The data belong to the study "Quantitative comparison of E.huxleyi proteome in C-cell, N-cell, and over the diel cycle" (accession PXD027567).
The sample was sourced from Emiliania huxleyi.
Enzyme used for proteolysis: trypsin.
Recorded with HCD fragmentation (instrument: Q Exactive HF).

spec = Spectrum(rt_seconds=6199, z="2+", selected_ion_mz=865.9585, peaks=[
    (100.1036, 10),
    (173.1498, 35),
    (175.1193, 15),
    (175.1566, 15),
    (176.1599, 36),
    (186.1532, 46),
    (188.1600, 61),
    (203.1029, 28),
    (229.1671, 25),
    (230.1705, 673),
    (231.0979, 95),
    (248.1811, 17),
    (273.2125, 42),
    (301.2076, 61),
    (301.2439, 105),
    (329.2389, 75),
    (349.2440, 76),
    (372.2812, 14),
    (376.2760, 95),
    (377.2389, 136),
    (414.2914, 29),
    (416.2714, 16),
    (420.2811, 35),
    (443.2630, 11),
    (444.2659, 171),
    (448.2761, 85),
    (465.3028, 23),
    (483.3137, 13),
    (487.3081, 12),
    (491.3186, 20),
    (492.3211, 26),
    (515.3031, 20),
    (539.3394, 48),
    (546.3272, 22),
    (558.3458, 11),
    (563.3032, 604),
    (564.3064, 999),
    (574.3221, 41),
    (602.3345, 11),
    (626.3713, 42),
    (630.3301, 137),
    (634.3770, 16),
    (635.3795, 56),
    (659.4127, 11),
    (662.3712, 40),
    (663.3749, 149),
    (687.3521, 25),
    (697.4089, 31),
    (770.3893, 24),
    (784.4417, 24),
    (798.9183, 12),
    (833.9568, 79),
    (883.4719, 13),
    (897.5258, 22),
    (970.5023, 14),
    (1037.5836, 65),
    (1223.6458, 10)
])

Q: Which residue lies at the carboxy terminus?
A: Lysine (K).

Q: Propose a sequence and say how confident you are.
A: [+229.1629]-VDADGM[+15.9949]LSASYK[+229.1629], 99%

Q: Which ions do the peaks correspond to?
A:
- 230.1705: tag ion
- 301.2439: a1
- 329.2389: b1
- 376.2760: y1
- 416.2714: a2
- 444.2659: b2
- 487.3081: a3
- 515.3031: b3
- 539.3394: y2
- 602.3345: a4
- 626.3713: y3
- 630.3301: b4
- 687.3521: b5
- 697.4089: y4
- 770.3893: b6-CH4SO
- 784.4417: y5
- 833.9568: precursor-CH4SO++
- 883.4719: b7-CH4SO
- 897.5258: y6
- 970.5023: b8-CH4SO
- 1037.5836: y8-CH4SO
- 1223.6458: y10-CH4SO